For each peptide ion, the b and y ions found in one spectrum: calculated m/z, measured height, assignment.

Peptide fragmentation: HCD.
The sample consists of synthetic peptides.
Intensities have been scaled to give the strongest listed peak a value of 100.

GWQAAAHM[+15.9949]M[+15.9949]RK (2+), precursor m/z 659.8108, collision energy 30
244.11,90 [b2];372.17,72 [b3];443.20,29 [b4];538.26,29 [y9++];722.34,22 [b7];734.34,32 [y5];
805.38,41 [y6];876.42,37 [y7];947.45,100 [y8];1075.51,28 [y9]

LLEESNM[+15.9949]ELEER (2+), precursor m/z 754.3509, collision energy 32
175.12,27 [y1];227.18,100 [b2];304.16,43 [y2];356.22,22 [b3];411.69,5 [y6++];433.20,41 [y3];
468.71,2 [y7++];485.26,6 [b4];512.22,3 [y8++];546.29,35 [y4];576.75,2 [y9++];675.33,33 [y5];
686.34,1 [b6];697.81,4 [y11++];822.37,22 [y6];936.41,23 [y7];1023.44,63 [y8];1152.48,52 [y9];
1281.53,64 [y10];1394.61,6 [y11]

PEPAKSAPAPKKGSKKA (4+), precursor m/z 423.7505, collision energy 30
218.15,23 [y2];227.10,62 [b2];305.66,17 [b6++];337.88,18 [y10+++];361.56,49 [y11+++];390.57,18 [y12+++];
395.19,20 [b4];422.27,20 [y8++];457.79,100 [y9++];489.30,69 [y15+++];490.30,27 [y5];506.32,30 [y10++];
541.84,86 [y11++];585.35,47 [y12++];618.39,18 [y6];649.40,10 [y13++];843.54,14 [y8];914.58,19 [y9]

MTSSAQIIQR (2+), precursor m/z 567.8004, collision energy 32
175.12,15 [y1];233.10,19 [b2];303.18,11 [y2];320.13,1 [b3];329.21,1 [y5++];416.26,21 [y3];
478.20,1 [b5];529.35,21 [y4];657.40,34 [y5];728.44,28 [y6];815.47,34 [y7];902.51,100 [y8];
1003.55,32 [y9]

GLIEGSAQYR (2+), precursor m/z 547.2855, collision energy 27
171.11,17 [b2];175.12,4 [y1];284.20,25 [b3];338.18,8 [y2];405.69,2 [y7++];413.24,7 [b4];
462.23,23 [y8++];466.24,8 [y3];470.26,1 [b5];518.77,1 [y9++];537.28,12 [y4];557.29,1 [b6];
624.31,16 [y5];628.33,1 [b7];681.33,100 [y6];810.37,96 [y7];923.46,18 [y8]

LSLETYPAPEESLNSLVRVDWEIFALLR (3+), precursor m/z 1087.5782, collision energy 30
175.12,7 [y1];201.12,12 [b2];443.25,3 [b4];544.30,5 [b5];732.48,3 [y6];1016.07,7 [y17++];
1047.60,13 [y8];1080.59,7 [y18++];1193.64,20 [y20++];1229.16,7 [y21++];1277.69,100 [y22++];1359.22,8 [y23++];
1409.74,5 [y24++]

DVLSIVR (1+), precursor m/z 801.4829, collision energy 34
175.12,70 [y1];215.10,8 [b2];274.19,8 [y2];328.19,10 [b3];387.27,5 [y3];415.22,16 [b4];
474.30,3 [y4];528.30,4 [b5];587.39,5 [y5];686.46,100 [y6]

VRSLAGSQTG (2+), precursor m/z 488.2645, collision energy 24
177.09,82 [y2];256.18,4 [b2];292.68,2 [b6++];305.15,6 [y3];336.20,7 [b7++];400.22,22 [b8++];
449.20,4 [y5];450.75,67 [b9++];456.29,19 [b4];520.24,9 [y6];527.33,28 [b5];584.35,19 [b6];
671.38,25 [b7];799.44,100 [b8]

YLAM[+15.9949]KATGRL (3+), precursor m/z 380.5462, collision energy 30
132.10,2 [y1];277.15,11 [b2];288.20,1 [y2];323.21,26 [y6++];345.22,16 [y3];348.19,3 [b3];
396.72,45 [y7++];432.24,82 [y8++];446.27,58 [y4];488.78,34 [y9++];517.31,100 [y5];645.40,66 [y6];
792.44,5 [y7];863.48,1 [y8]

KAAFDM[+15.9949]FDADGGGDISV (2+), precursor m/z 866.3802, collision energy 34
118.09,17 [y1];200.14,6 [b2];205.12,100 [y2];271.18,16 [b3];318.20,7 [y3];418.24,25 [b4];
471.70,11 [b8++];507.22,7 [b9++];533.27,32 [b5];564.74,6 [b10++];593.25,10 [b11++];621.76,3 [b12++];
650.27,2 [b13++];680.31,21 [b6];707.78,3 [b14++];827.38,19 [b7];942.40,40 [b8];1013.44,29 [b9];
1128.47,31 [b10];1185.49,6 [b11];1242.51,4 [b12];1299.53,4 [b13];1414.56,30 [b14]